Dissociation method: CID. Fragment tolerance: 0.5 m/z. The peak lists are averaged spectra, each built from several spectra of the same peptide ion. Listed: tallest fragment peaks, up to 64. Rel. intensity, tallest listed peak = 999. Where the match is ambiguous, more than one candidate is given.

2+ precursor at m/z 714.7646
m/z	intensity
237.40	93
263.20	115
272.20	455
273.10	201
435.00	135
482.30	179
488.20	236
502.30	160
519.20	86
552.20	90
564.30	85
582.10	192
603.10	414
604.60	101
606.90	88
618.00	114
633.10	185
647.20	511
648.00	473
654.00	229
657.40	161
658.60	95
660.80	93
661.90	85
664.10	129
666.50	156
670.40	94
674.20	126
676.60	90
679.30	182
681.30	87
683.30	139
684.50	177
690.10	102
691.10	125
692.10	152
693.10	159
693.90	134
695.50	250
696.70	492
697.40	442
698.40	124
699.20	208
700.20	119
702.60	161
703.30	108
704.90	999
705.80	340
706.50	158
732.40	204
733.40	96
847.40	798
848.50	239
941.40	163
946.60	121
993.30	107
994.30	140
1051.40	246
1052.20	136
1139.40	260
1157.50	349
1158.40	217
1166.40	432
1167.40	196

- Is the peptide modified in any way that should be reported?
  Yes (oxidation on M2).

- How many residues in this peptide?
  Its length is 12 residues.

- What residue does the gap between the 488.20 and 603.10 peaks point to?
  They sit 114.90 apart, and that matches aspartate (D) (residue mass 115.03).

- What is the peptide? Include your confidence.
  #1 DM[Oxidation]DGFDEDSEPR (confidence 99%)

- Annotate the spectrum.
  272.20 (y2), 488.20 (y4), 603.10 (y5), 732.40 (y6), 847.40 (y7), 994.30 (y8), 1051.40 (y9), 1166.40 (y10), 657.40 (y11^2), 263.20 (b2), 435.00 (b4), 582.10 (b5), 697.40 (b6), 941.40 (b8), 1157.50 (b10), 564.30 (b5-H2O), 679.30 (b6-H2O), 1139.40 (b10-H2O), 698.40 (b6 iso1), 733.40 (y6 iso1), 848.50 (y7 iso1), 1158.40 (b10 iso1), 1167.40 (y10 iso1)

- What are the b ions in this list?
  b2, b4, b5, b6, b8 and b10.

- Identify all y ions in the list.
  y2, y4, y5, y6, y7, y8, y9, y10 and y11.

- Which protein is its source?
  45 kDa calcium-binding protein (Sdf4, Q91ZS3), residues 85 to 96.

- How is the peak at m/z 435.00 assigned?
  m/z 435.00 is identified as b4, representing the first 4 residues (DMDG), charge 1+.